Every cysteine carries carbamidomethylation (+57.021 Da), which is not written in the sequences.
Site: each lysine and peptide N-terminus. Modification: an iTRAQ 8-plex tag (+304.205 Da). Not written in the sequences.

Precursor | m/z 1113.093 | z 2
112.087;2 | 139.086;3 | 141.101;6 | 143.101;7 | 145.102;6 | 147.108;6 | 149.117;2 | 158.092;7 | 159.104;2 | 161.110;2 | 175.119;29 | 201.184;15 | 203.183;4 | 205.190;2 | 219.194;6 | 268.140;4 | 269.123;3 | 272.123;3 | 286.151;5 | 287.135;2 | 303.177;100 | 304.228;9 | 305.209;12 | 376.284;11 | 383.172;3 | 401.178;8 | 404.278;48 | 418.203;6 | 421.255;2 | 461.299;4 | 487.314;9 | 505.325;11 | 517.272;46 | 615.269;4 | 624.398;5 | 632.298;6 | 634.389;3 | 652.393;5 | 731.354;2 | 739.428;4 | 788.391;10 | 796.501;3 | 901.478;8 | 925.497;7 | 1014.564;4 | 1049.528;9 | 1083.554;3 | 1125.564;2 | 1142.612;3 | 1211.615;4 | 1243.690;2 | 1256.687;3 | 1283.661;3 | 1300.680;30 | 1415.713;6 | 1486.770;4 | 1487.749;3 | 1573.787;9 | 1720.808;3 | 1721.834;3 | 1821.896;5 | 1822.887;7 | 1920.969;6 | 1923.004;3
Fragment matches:
ion	m/z
y(3)	303.177
b(1)	404.278
y(5)	517.272
y(13)	1300.680
y(1)	175.119
b(2)	505.325
a(1)	376.284
y(8)	788.391
b(2)-18	487.314
y(16)	1573.787
y(9)	901.478
y(4)-17	401.178
y(1)-17	158.092
y(18) isotope	1822.887
b(6)	925.497
y(6)	632.298
y(4)	418.203
y(14)	1415.713
b(3)	652.393
y(18)	1821.896
a(3)	624.398
y(3)-17	286.151
b(4)	739.428
y(6)-17	615.269
y(10)	1014.564
y(15)	1486.770
b(9)	1211.615
int. GVD	272.123
y(13)-17	1283.661
b(8)	1083.554
b(3)-18	634.389
b(16)	1923.004
y(11)	1142.612
int. GTQ-18	269.123
R-17 immonium	112.087
y(7)	731.354
int. GTQ	287.135
Leading candidate: VTFSADGTQLLGVDVDGAR [0.99]
Calculated mass: 2224.1642 Da
Share of listed intensity explained: 76%
Protein match: Uncharacterized protein (PTTT1_LOCUS2412, A0A8J9RY79)
Protein's organism: Phaeodactylum tricornutum
Order not fixed by the main ion series: G7-T8, G17-A18

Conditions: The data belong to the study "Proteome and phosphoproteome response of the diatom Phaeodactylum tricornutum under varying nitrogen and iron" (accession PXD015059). The biological material was derived from Phaeodactylum tricornutum. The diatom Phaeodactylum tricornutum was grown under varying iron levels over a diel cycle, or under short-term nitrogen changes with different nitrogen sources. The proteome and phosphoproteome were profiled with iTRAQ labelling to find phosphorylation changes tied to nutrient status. Digestion was done with trypsin. Spectra were acquired on LTQ Orbitrap Velos.